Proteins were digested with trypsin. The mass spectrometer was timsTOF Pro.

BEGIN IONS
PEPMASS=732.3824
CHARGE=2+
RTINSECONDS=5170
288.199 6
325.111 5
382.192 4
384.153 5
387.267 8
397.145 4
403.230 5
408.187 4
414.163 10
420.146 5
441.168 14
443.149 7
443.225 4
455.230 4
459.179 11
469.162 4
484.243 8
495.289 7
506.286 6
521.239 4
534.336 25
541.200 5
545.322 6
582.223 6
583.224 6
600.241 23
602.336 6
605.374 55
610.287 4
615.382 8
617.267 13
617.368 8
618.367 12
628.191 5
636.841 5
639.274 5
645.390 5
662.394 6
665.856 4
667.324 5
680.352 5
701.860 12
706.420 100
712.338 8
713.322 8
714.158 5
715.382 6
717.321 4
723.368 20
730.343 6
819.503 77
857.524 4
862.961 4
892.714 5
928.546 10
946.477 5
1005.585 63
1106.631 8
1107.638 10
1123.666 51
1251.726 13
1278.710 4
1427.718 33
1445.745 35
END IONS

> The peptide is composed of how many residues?
It has 13 residues.

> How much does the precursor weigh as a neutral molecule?
From (m/z − 1.00728) × 2 we get 1462.750 Da.

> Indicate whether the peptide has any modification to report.
No reportable modification.

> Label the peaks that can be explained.
* 288.199 = y2 +LR
* 387.267 = y3 +V
* 534.336 = y4 +F
* 605.374 = y5 +A
* 706.420 = y6 +T
* 819.503 = y7 +L
* 1005.585 = y8 +W
* 1106.631 = y9 +T
* 459.179 = b5
* 602.336 = y10-NH3²⁺
* 441.168 = b5-H2O
* 723.368 = precursor-H2O²⁺
* 1107.638 = y9 iso1

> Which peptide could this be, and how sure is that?
GEGNTWLTAFVLR (high, 99%)